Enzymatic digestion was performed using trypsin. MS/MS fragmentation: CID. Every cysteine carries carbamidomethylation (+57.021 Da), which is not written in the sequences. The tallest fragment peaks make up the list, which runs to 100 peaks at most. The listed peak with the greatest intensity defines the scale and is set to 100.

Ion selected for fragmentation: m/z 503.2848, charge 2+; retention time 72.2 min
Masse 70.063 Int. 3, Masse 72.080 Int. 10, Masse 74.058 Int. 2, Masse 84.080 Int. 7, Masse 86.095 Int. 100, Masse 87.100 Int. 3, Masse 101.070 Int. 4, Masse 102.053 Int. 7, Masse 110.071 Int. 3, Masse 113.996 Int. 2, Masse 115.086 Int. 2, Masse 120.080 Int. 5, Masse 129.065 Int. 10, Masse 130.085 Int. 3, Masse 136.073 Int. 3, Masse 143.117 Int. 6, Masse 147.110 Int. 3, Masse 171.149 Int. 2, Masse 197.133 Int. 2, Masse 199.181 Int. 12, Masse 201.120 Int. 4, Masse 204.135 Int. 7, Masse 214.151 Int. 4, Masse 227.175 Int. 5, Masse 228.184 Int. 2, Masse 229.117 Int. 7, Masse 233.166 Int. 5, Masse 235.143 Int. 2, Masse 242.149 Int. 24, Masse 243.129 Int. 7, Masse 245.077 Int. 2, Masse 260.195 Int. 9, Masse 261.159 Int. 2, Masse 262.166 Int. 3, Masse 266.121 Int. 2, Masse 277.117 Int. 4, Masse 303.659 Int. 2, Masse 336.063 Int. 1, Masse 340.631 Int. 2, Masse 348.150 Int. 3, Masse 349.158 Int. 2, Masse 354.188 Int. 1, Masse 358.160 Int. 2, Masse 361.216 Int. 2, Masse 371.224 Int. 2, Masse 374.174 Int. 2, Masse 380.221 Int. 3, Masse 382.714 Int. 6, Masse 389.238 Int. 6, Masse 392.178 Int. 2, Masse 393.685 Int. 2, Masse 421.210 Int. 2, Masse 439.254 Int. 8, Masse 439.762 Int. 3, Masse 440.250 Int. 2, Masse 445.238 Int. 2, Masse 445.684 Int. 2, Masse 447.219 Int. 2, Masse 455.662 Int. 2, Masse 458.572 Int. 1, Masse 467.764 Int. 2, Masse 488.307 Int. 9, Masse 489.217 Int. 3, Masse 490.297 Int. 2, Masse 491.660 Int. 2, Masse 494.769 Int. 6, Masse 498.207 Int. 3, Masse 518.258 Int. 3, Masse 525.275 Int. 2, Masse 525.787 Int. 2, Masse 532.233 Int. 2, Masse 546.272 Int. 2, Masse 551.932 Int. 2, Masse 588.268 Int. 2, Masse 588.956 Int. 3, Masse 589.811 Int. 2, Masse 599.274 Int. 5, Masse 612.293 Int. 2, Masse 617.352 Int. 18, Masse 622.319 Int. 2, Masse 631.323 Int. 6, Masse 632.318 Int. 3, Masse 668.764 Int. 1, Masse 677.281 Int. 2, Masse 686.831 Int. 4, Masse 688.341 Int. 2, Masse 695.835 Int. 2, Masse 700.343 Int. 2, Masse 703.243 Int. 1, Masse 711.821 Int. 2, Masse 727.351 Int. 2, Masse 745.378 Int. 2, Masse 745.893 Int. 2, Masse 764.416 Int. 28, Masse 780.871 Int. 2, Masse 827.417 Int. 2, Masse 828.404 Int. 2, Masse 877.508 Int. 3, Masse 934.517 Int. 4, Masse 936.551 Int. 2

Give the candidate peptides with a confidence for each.
AGLFEVELK, probability 99%

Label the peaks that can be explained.
72.080 → imm V
84.080 → imm K-NH3
86.095 → imm L/I
101.070 → a2
102.053 → imm E
120.080 → imm F
129.065 → b2
130.085 → y1-NH3
229.117 → internal EV
233.166 → internal LF-CO
242.149 → b3
260.195 → y2
261.159 → internal LF
277.117 → internal FE
358.160 → internal EVE
371.224 → y3-H2O
382.714 → y6^2
389.238 → y3
439.254 → y7^2
447.219 → internal GLFE
467.764 → y8^2
488.307 → y4
494.769 → parent-NH3^2
518.258 → b5
617.352 → y5
764.416 → y6
877.508 → y7
934.517 → y8